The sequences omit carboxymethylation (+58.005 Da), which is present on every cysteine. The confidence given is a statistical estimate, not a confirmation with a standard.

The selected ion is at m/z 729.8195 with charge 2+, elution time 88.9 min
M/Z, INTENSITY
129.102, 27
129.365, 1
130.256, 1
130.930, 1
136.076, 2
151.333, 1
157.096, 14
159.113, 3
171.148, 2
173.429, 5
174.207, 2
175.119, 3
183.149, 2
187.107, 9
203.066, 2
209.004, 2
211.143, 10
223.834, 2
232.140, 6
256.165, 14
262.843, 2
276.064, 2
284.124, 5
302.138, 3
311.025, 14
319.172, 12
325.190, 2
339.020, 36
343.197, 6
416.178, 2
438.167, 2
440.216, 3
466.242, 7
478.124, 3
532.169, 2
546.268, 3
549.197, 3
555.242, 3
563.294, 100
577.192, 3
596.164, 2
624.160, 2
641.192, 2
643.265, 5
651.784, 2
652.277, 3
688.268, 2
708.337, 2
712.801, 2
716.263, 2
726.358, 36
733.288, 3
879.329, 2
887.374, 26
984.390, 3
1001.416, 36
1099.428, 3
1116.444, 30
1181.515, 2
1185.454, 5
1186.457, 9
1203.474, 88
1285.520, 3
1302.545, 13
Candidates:
1) GVVSDNCYPFSGR: firm
Modifications: only the fixed ones | Formula: C62H91N17O22S | Precursor mass error: -0.1 ppm | Share of listed intensity explained: 81% | Bonds covered: 11 of 12 | From protein: Tubulointerstitial nephritis antigen-like (Tinagl1, Q99JR5) | Position in protein: 285-297 | Species: Mus musculus | Measured neutral mass: 1457.624 Da
Interpreted peaks: {"y_5": 563.294, "y_10": 1203.474, "y_8": 1001.416, "y_6": 726.358, "y_9": 1116.444, "a_2": 129.102, "y_7": 887.374, "b_2": 157.096, "b_3": 256.165, "y_11": 1302.545, "y_3": 319.172, "y_10-NH3": 1186.457, "int VS": 187.107, "y_4": 466.242, "y_2": 232.140, "b_4": 343.197, "int VSD-H2O": 284.124, "y_10-H2O": 1185.454, "y_11-NH3 2+": 643.265, "int VS-CO": 159.113, "int VSD": 302.138, "y_5-NH3": 546.268, "int SDNC": 478.124, "y_11-NH3": 1285.520, "y_1": 175.119, "b_6-NH3": 555.242, "y_8-NH3": 984.390, "b_5-H2O": 440.216, "b_7": 733.288, "int VSDN": 416.178, "b_7-NH3": 716.263, "imm Y": 136.076, "int NC": 276.064, "b_4-H2O": 325.190, "int SD": 203.066}

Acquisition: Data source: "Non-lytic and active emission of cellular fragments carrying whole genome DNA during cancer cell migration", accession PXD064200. The sample comes from Mus musculus. The study characterises large non-lytic cellular fragments, termed motile vesicles (MoVes), released by migrating cancer cells, and asks whether they carry genomic DNA and distinct proteins. Vesicle proteins isolated from the conditioned medium of mouse 4T1 breast cancer cells were profiled by LC-MS/MS. Only one run is deposited here, so no comparisons are supported. Protease for the digest: trypsin. Spectra from Orbitrap Fusion.